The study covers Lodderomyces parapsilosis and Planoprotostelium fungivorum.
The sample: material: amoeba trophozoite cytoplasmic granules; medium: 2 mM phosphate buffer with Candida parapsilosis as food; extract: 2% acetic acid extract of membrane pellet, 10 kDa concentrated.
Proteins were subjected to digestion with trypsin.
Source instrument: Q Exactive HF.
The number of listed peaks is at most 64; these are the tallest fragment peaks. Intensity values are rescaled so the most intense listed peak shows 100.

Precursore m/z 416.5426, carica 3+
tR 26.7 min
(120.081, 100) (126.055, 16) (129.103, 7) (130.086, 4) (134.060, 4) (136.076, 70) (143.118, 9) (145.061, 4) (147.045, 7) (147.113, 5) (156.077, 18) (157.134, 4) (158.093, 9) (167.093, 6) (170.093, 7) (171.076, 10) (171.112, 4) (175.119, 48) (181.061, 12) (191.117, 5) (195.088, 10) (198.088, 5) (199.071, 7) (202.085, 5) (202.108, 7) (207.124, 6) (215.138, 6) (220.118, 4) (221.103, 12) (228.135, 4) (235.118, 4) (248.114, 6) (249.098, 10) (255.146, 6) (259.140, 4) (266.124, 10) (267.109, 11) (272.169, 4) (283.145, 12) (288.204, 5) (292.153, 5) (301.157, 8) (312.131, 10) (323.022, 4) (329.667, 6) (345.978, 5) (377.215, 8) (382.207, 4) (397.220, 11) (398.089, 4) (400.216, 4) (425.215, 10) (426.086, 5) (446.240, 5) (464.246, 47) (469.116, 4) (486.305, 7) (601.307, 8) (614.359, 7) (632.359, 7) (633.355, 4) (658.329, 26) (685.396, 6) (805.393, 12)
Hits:
1. QSGGLFGHSTTR [almost certain, 99%]
From protein: Uncharacterized protein (PROFUN_04061, A0A2P6NJD8)
Protein positions: 98-109
What each peak is: 175.119 (y1); 377.215 (y3); 464.246 (y4); 601.307 (y5); 301.157 (y5^2); 658.329 (y6); 329.667 (y6^2); 805.393 (y7); 158.093 (y1-17); 259.140 (y2-17); 446.240 (y4-18); 292.153 (y5-18^2); 198.088 (b2-18); 199.071 (b2-17); 312.131 (b4-18); 425.215 (b5-18); 143.118 (internal GL-28); 145.061 (internal SG); 167.093 (internal GH-28); 171.112 (internal GL); 195.088 (internal GH); 228.135 (internal GGL); 120.081 (imm. F)